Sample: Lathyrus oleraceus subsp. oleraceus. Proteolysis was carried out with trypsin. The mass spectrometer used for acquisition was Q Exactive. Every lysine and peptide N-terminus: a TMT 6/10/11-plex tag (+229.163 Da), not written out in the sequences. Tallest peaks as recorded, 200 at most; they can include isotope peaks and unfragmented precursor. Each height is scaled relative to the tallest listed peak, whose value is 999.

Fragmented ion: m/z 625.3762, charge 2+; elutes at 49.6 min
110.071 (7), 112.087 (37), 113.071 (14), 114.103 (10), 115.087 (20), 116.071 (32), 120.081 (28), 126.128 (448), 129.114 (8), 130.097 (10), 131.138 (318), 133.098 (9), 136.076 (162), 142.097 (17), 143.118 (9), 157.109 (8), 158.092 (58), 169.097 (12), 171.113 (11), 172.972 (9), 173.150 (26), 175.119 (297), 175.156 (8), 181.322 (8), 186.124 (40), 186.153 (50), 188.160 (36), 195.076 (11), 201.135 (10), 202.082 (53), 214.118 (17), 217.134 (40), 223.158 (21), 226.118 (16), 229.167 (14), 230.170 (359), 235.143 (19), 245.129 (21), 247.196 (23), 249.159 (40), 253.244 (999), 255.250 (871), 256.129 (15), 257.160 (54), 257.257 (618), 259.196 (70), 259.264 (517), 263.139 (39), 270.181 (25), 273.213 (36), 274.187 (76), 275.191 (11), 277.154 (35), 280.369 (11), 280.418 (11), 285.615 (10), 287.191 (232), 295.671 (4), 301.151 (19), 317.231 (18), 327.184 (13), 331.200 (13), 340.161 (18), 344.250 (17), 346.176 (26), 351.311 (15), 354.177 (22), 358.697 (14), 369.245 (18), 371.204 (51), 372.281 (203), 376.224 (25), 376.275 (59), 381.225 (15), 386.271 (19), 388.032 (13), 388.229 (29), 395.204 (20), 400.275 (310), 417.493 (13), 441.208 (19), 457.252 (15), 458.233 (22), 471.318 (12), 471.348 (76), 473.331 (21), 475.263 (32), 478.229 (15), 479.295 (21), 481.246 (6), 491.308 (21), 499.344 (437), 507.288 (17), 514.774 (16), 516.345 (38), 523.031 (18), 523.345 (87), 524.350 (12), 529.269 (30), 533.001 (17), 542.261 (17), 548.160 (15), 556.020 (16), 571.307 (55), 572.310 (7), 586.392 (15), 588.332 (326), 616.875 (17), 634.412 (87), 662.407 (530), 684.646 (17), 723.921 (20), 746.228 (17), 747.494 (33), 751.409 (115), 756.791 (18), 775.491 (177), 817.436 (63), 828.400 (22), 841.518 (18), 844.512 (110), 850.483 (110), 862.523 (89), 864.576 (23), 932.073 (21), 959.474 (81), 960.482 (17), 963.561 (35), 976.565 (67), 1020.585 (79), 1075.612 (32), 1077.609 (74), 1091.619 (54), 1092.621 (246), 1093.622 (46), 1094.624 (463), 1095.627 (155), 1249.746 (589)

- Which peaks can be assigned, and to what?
  y1 +R (175.119), y2 +V (274.187), y3 +N (388.229), y4 +S (475.263), y6 +YL (751.409), y7 +V (850.483), y8 +I (963.561), b1 +G (287.191), b2 +I (400.275), b3 +V (499.344), b4 +Y (662.407), b5 +L (775.491), b6 +S (862.523), b7 +N (976.565), y1-H2O (157.109), y1-NH3 (158.092), y2-NH3 (257.160), y3-NH3 (371.204), y4-H2O (457.252), y4-NH3 (458.233), b6-H2O (844.512), a1 (259.196), a2 (372.281), a3 (471.348), a4 (634.412), a5 (747.494), p (1249.746), internal SNV (301.151), internal IVY (376.224), internal YLSN (478.229), immonium R-NH3 (112.087), immonium R (129.114), immonium Y (136.076), whole tag (230.170), reporter ion (126.128), reporter ion (131.138), y2 13C (275.191)

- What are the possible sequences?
  GIVYLSNVR, 99%